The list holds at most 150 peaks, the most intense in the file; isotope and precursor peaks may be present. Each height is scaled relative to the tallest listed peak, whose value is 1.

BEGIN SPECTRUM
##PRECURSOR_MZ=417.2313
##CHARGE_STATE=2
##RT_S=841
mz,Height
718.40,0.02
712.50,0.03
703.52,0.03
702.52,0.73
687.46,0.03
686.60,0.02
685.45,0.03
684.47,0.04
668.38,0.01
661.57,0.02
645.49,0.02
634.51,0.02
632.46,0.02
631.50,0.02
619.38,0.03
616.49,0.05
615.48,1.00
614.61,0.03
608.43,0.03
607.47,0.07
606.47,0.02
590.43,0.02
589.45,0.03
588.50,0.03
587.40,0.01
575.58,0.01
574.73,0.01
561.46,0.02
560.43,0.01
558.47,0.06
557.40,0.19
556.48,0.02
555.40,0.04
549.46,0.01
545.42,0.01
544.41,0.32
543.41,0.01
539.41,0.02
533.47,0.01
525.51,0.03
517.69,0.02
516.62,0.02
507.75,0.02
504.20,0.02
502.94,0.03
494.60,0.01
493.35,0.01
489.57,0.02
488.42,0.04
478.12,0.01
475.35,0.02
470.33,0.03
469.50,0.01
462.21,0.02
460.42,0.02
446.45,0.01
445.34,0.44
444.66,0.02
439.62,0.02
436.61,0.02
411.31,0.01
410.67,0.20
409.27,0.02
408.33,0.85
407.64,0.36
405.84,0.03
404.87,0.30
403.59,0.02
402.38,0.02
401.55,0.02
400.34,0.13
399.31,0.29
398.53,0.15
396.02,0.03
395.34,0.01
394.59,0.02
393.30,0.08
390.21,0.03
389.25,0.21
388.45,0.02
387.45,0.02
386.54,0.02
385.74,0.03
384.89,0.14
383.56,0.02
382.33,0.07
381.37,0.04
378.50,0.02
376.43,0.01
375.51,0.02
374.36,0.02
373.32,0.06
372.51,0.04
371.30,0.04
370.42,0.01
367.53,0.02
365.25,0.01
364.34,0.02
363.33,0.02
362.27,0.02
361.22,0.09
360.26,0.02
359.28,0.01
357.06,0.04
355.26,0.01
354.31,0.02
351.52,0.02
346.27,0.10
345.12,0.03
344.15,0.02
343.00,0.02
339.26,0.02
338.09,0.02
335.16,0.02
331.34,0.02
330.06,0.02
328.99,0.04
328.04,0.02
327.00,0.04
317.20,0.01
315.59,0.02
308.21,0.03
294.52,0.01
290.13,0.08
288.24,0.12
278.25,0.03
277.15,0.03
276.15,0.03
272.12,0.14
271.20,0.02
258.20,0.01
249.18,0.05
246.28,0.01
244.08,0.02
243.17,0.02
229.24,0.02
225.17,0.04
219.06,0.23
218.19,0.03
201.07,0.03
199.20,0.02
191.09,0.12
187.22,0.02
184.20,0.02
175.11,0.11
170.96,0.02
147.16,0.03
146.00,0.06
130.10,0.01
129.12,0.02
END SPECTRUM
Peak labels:
147.16 → y1
218.19 → y2
346.27 → y3
445.34 → y4
544.41 → y5
615.48 → y6
702.52 → y7
219.06 → b2
290.13 → b3
389.25 → b4
687.46 → b7
684.47 → y7-H2O
272.12 → b3-H2O
371.30 → b4-H2O
470.33 → b5-H2O
191.09 → a2
361.22 → a4
408.33 → p-H2O++
390.21 → b4 isotope
446.45 → y4 isotope
545.42 → y5 isotope
703.52 → y7 isotope
Possible sequences: {"MSAVVQAK": 0.99}
Elemental formula: C35H64N10O11S; Calculated mass: 832.4477 Da; Precursor error: +0.4 ppm; Intensity explained: 49%; Cleavages seen: 7 of 7; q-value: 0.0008; Observed mass: 832.448 Da; Order taken from the database: none

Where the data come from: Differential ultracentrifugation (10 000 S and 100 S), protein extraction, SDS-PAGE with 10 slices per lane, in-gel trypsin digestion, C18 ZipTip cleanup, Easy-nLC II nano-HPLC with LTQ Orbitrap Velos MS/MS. Sample details: run type: fraction series; organism: Methanosaeta and Candidatus Velamenicoccus archaeovorus (enrichment culture); material: cells; medium: methanogenic medium with limonene as carbon source; fraction: gel slice 10. Digested with trypsin. Setup: LTQ Orbitrap Velos, CID. Expect fragment mass errors of up to 0.5 m/z.